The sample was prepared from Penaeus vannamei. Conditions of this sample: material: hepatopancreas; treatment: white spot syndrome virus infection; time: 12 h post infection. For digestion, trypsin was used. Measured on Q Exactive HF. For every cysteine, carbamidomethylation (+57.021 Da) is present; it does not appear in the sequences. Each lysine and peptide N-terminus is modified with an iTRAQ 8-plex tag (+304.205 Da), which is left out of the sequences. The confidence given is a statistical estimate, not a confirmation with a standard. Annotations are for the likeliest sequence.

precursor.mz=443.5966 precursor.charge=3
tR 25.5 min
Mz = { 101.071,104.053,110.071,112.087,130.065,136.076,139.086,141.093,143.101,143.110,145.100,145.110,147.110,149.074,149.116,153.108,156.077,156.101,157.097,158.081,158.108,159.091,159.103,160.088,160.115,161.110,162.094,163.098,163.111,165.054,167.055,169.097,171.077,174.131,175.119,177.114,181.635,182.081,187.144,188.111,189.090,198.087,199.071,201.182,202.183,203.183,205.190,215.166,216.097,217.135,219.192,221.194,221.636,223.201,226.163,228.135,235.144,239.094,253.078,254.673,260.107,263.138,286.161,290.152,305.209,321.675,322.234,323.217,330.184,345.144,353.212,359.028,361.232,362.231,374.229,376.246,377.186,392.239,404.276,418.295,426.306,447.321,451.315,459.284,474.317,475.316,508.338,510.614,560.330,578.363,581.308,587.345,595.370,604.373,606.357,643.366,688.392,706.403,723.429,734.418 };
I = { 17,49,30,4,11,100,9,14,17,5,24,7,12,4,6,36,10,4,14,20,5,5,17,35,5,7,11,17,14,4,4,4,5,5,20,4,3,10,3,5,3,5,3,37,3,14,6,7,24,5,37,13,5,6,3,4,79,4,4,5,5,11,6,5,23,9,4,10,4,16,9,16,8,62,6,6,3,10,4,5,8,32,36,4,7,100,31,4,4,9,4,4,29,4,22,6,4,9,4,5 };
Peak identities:
- 451.315: y1
- 226.163: y1(2+)
- 508.338: y2
- 254.673: y2(2+)
- 595.370: y3
- 723.429: y4
- 362.231: b1
- 475.316: b2
- 606.357: b3
- 734.418: b4
- 706.403: y4-NH3
- 353.212: y4-H2O(2+)
- 447.321: a2
- 578.363: a3
- 101.071: immonium Q
- 104.053: immonium M
Candidates:
  GLMQSGK - 95%
Modified residues: only the fixed ones; Formula: C43[13C]14H101N15[15N]2O16S; Precursor error: -4.8 ppm; Explained intensity: 30%; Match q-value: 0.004; Source protein: Dystonin (C7M84_001424, A0A423TTR8); Stretches of unproven order: none